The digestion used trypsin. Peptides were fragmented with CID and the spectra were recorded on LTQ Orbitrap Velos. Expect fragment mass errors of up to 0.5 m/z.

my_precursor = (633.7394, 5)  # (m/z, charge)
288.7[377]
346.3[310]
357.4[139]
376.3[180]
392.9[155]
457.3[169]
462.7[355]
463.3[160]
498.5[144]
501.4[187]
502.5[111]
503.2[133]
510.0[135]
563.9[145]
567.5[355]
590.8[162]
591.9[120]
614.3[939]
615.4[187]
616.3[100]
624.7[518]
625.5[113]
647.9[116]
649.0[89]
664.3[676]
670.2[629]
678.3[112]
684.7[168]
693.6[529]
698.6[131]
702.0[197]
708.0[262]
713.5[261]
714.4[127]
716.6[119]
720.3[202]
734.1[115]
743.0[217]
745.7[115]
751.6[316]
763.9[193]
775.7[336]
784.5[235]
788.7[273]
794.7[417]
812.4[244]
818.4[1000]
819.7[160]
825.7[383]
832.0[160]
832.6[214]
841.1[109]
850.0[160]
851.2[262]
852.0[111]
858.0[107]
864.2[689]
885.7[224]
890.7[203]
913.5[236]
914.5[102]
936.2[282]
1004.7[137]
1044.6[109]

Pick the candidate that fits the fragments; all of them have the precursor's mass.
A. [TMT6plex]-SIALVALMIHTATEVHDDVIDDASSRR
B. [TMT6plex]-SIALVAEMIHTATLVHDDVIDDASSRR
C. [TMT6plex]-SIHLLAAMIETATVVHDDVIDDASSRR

Answer: B

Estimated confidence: confident, 99%
Fragment ions:
- y5++, 288.7
- y6++ +D, 346.3
- y9++ +VID, 510.0
- y12++ +HDD, 693.6
- y13++ +V, 743.0
- y15++ +TL, 850.0
- y16++ +A, 885.7
- y17++ +T, 936.2
- y18++ +H, 1004.7
- y18+++, 670.2
- y20+++ +MI, 751.6
- y21+++ +E, 794.7
- y22+++ +A, 818.4
- b3 +[TMT6plex]-SIA, 501.4
- b4 +L, 614.3
- b5 +V, 713.5
- b7 +AE, 913.5
- b8 +M, 1044.6
- b10++ +IH, 647.9
- b11++ +T, 698.6
- b15++, 890.7
- b21+++, 825.7
- b22+++ +D, 864.2
- b13-H2O++, 775.7
- y17+++ or y11++, 624.7
- b12++ or y13-H2O++, 734.1
- b6 or b13++, 784.5
- b14++ or y15-H2O++, 841.1
- b4 13C, 615.4
- b5 13C, 714.4
- b7 13C, 914.5